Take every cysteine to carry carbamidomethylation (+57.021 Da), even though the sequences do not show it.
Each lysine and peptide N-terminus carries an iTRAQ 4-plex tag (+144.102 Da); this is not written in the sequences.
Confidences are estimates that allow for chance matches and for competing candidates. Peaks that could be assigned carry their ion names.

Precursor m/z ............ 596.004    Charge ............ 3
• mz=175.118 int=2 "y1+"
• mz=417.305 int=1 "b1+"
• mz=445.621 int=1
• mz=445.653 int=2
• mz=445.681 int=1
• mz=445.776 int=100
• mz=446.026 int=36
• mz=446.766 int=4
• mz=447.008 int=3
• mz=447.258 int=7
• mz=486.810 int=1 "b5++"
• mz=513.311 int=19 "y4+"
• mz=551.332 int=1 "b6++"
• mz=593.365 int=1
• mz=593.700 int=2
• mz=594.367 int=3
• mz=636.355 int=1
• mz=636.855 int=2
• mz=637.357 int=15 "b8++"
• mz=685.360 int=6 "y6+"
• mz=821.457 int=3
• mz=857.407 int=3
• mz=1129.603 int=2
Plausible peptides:
  KPGKEEGDPLQR 0.90
Elemental formula: C69[13C]9H132N21[15N]3O23
Cleavages seen: 5 of 11
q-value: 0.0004
Protein: Mitotic checkpoint serine/threonine-protein kinase BUB1 beta (BUB1B, O60566)
Residues: 370-381
Organism: Homo sapiens
Precursor neutral mass: 1784.990 Da

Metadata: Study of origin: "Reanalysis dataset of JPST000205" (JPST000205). The sample analysed here came from Homo sapiens. Enzymatic digestion was performed using trypsin. Instrument of acquisition: LTQ Orbitrap Velos.